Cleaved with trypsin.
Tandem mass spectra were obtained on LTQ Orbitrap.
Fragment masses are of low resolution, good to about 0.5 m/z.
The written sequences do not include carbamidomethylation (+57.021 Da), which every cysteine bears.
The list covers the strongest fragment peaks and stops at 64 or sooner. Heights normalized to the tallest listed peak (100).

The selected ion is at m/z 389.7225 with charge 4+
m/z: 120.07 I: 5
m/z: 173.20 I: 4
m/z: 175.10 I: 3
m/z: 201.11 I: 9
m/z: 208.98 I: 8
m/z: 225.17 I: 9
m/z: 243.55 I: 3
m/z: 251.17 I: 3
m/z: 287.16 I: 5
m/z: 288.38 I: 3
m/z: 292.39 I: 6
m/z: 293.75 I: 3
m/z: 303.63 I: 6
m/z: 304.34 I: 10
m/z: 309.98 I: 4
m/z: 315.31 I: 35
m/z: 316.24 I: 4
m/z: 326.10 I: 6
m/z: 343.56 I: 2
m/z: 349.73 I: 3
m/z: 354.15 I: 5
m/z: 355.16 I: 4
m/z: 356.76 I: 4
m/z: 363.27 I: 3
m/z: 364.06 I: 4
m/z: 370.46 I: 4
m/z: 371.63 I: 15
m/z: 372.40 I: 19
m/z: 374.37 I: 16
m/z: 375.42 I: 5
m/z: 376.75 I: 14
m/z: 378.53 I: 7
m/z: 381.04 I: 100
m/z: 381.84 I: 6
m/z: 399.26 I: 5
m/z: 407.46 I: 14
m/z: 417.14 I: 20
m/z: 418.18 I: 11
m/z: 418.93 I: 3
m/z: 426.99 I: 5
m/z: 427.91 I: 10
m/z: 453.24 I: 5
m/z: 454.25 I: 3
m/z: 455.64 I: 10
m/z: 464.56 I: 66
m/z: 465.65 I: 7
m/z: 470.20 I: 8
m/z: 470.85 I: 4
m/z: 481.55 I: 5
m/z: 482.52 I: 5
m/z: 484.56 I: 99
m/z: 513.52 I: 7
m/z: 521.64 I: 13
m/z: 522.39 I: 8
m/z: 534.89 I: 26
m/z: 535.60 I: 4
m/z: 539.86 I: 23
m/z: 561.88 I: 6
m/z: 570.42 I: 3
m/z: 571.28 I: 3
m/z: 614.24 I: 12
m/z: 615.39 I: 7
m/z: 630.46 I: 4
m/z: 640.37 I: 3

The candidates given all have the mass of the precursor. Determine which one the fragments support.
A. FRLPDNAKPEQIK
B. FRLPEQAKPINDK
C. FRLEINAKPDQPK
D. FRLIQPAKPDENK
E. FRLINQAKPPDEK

Selected: A, FRLPDNAKPEQIK. The number of matched b and y ions is 16 for A, 11 for B, 12 for C, 10 for D and 13 for E.

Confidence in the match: 99%
Peak identities:
mz,ion
315.31,b5^2
371.63,y6^2
372.40,b6^2
407.46,y7^2 or b7^2
417.14,b3
464.56,y8^2
521.64,y9^2
614.24,y5